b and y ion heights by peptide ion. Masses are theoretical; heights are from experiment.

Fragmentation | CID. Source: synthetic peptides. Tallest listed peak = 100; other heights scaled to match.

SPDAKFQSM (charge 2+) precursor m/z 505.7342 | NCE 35
150.058 [16] "y1"
185.092 [26] "b2"
237.090 [66] "y2"
250.129 [1] "b5^2"
300.119 [28] "b3"
323.663 [1] "b6^2"
356.178 [2] "y6^2"
365.149 [5] "y3"
371.156 [32] "b4"
387.693 [5] "b7^2"
413.692 [21] "y7^2"
431.209 [30] "b8^2"
462.218 [100] "y8^2"
499.251 [6] "b5"
512.217 [5] "y4"
640.312 [40] "y5"
646.320 [12] "b6"
711.349 [39] "y6"
774.378 [95] "b7"
826.376 [81] "y7"
861.410 [44] "b8"
923.429 [1] "y8"

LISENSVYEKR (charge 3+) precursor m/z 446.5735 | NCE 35
152.111 [1] "y2^2"
175.119 [1] "y1"
216.632 [1] "y3^2"
227.175 [6] "b2"
298.164 [1] "y4^2"
303.214 [1] "y2"
314.207 [1] "b3"
347.698 [1] "y5^2"
391.214 [1] "y6^2"
432.257 [1] "y3"
512.757 [1] "y8^2"
556.273 [100] "y9^2"
595.320 [1] "y4"
612.815 [5] "y10^2"
644.325 [1] "b6"
694.388 [1] "y5"
743.393 [1] "b7"
781.420 [1] "y6"
895.463 [1] "y7"
1035.499 [1] "b9"

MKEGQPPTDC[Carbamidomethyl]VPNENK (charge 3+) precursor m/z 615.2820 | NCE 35
195.096 [1] "b3^2"
260.143 [1] "b2"
261.156 [2] "y2"
301.151 [8] "y5^2"
336.163 [1] "b6^2"
350.685 [1] "y6^2"
389.185 [3] "b3"
390.198 [2] "y3"
435.213 [1] "b8^2"
446.207 [2] "b4"
488.214 [2] "y8^2"
492.726 [6] "b9^2"
504.241 [3] "y4"
538.737 [2] "y9^2"
574.265 [35] "b5"
587.264 [12] "y10^2"
601.294 [56] "y5"
622.276 [1] "b11^2"
635.790 [100] "y11^2"
671.318 [5] "b6"
699.820 [1] "y12^2"
700.362 [7] "y6"
728.330 [1] "y13^2"
768.371 [1] "b7"
792.345 [9] "b14^2"
792.852 [9] "y14^2"
849.367 [6] "b15^2"
856.899 [3] "y15^2"
860.393 [11] "y7"
869.419 [1] "b8"
975.420 [2] "y8"
984.445 [3] "b9"
1076.468 [1] "y9"
1144.476 [1] "b10"
1173.521 [1] "y10"
1243.545 [3] "b11"
1270.573 [1] "y11"

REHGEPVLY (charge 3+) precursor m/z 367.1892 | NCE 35
182.081 [19] "y1"
212.109 [1] "b3^2"
286.151 [1] "b2"
295.165 [4] "y2"
305.141 [1] "b5^2"
353.667 [1] "b6^2"
394.234 [1] "y3"
403.201 [18] "b7^2"
423.210 [1] "b3"
459.743 [100] "b8^2"
472.230 [1] "y8^2"
480.231 [1] "b4"
491.286 [1] "y4"
609.274 [1] "b5"
620.329 [1] "y5"
677.350 [1] "y6"
706.327 [1] "b6"
805.395 [1] "b7"

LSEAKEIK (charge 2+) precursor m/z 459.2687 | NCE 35
147.113 [12] "y1"
201.123 [19] "b2"
259.171 [2] "y4^2"
260.197 [83] "y2"
359.211 [22] "y6^2"
386.216 [6] "b7^2"
389.239 [5] "y3"
401.203 [10] "b4"
402.727 [47] "y7^2"
517.334 [13] "y4"
529.298 [12] "b5"
588.372 [34] "y5"
658.341 [100] "b6"
717.414 [44] "y6"
771.425 [20] "b7"
804.446 [24] "y7"

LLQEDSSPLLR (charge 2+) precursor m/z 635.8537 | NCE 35
227.175 [12] "b2"
288.203 [5] "y2"
355.234 [16] "b3"
394.219 [1] "y7^2"
401.287 [2] "y3"
484.277 [16] "b4"
498.340 [65] "y4"
522.770 [100] "y9^2"
579.312 [17] "y10^2"
585.372 [31] "y5"
599.304 [27] "b5"
672.404 [39] "y6"
686.336 [12] "b6"
773.368 [16] "b7"
787.431 [48] "y7"
870.420 [1] "b8"
916.473 [72] "y8"
983.504 [3] "b9"
1044.532 [35] "y9"
1096.589 [10] "b10"
1157.616 [1] "y10"

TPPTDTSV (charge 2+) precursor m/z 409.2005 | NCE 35
118.086 [11] "y1"
199.108 [26] "b2"
205.118 [24] "y2"
296.160 [5] "b3"
306.166 [29] "y3"
421.193 [2] "y4"
512.235 [50] "b5"
522.241 [3] "y5"
613.283 [26] "b6"
619.293 [4] "y6"
700.315 [100] "b7"
716.346 [1] "y7"